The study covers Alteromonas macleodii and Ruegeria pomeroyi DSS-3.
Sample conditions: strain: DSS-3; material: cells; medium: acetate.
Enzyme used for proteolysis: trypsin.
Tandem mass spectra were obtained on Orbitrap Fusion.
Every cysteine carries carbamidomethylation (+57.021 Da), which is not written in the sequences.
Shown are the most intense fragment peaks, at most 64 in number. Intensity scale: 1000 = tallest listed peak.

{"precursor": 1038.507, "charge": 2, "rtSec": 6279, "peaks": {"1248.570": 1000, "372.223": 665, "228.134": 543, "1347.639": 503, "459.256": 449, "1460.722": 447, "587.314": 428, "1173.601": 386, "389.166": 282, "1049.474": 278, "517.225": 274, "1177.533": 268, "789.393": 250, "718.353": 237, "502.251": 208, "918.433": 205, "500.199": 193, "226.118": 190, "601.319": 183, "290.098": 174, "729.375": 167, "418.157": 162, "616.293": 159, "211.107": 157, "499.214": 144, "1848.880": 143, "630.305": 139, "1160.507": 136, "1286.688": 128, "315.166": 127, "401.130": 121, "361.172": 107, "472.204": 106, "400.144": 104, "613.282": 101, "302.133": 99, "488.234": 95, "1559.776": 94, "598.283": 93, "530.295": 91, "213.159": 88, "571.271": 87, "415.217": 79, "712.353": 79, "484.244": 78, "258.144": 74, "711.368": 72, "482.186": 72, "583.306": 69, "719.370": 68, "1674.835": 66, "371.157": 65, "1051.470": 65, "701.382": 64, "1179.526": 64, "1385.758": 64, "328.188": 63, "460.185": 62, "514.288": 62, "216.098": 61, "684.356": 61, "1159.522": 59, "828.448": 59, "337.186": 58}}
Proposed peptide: VQSSDVLVAQMEAMGASPQK (confidence 99%)
Molecular formula: C86H146N24O31S2
Intensity explained: 76%
Cleavages seen: 15 of 19
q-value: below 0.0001
Protein match: TRAP transporter solute receptor, DctP family (SPO2628, Q5LQ68)
Location: 173-192
Order taken from the database: V1-Q2, S4-D5, P18-K20
Peaks accounted for: 211.107: b2-NH3, 213.159: internal VL, 216.098: internal QS, 226.118: internal PQ, 228.134: b2, 258.144: y2-NH3, 290.098: internal SSD, 302.133: internal SDV, 315.166: b3, 328.188: internal DVL, 372.223: y3, 389.166: internal SSDV, 415.217: internal SDVL, 418.157: internal QSSD, 459.256: y4, 460.185: internal AQME, 499.214: b5-H2O, 500.199: b5-NH3, 517.225: b5, 530.295: y5, 587.314: y6, 598.283: b6-H2O, 616.293: b6, 701.382: a7, 711.368: b7-H2O, 712.353: b7-NH3, 718.353: y7, 729.375: b7, 789.393: y8, 828.448: b8, 918.433: y9, 1049.474: y10, 1159.522: y11-H2O, 1160.507: y11-NH3, 1177.533: y11, 1248.570: y12, 1347.639: y13, 1460.722: y14, 1848.880: y18